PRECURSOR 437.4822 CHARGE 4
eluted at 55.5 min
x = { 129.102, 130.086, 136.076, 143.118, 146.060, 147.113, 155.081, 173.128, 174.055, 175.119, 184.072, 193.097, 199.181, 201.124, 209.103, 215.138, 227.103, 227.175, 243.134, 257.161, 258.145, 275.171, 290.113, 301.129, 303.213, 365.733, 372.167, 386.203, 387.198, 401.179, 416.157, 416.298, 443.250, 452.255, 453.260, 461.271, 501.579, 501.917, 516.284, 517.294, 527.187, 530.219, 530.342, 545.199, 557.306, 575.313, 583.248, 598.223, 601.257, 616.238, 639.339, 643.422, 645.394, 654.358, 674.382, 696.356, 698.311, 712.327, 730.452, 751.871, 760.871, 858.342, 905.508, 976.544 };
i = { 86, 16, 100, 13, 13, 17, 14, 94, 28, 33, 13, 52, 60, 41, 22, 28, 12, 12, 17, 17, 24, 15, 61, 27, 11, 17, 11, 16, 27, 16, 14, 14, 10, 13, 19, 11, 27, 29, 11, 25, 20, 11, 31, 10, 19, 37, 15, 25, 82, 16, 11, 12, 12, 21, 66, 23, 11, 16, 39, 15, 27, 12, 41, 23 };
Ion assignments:
  147.113 y1
  275.171 y2
  517.294 y4
  645.394 y5
  905.508 y7
  453.260 y7^2
  976.544 y8
  557.306 y9^2
  696.356 y11^2
  760.871 y12^2
  227.175 b2
  129.102 y1-H2O
  130.086 y1-NH3
  257.161 y2-H2O
  258.145 y2-NH3
  386.203 y3-H2O
  751.871 y12-H2O^2
  199.181 a2
  372.167 int YHA
  416.157 int DYH
  545.199 int EDYH
  136.076 immonium Y
Interpretation: IIEDYHAPYKLEQK
Estimated probability: 99%
Alternative assignments: none
Modifications: none | Chemical formula: C81H123N19O24 | Monoisotopic mass: 1745.8988 Da | Error: +0.5 ppm | Cleavages seen: 9 of 13 | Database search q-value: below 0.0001 | Order not shown by the fragments: D4-Y5, P8-Y9, L11-E12

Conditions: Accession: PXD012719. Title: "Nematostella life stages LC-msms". The sample comes from Nematostella vectensis. Proteins were cut into peptides with trypsin. Acquisition: HCD on Q Exactive.